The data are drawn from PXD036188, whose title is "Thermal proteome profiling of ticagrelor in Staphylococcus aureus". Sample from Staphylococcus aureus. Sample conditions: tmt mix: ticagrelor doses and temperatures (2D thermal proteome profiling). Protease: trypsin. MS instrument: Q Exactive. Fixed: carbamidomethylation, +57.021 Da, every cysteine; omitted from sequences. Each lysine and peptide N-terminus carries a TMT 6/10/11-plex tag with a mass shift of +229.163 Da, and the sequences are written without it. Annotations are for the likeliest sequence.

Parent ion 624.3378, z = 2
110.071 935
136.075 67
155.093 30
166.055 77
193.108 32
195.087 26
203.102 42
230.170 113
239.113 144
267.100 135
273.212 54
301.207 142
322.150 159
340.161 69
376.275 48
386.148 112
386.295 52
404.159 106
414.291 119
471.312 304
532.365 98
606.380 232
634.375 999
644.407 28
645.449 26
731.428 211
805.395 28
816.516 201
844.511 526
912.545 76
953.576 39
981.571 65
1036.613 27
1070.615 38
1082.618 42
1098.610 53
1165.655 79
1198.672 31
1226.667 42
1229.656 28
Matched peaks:
- 166.055: y1 +M[Oxidation]
- 267.100: y2 +T
- 404.159: y3 +H
- 301.207: b1 +A
- 414.291: b2 +I
- 471.312: b3 +G
- 634.375: b4 +Y
- 731.428: b5 +P
- 844.511: b6 +I
- 981.571: b7 +H
- 1082.618: b8 +T
- 203.102: y2-CH4SO
- 340.161: y3-CH4SO
- 386.148: y3-H2O
- 273.212: a1
- 386.295: a2
- 606.380: a4
- 816.516: a6
- 953.576: a7
- 239.113: int HT
- 110.071: imm H
- 136.075: imm Y
- 230.170: intact tag
Call: AIGYPIHTM[Oxidation] (confident, 99%)
Chemical formula: C54[13C]4H91N12[15N]O15S | Theoretical neutral mass: 1246.6583 Da | Error: +2.2 ppm | Backbone bonds with an ion: 8 of 8 | Precursor neutral mass: 1246.661 Da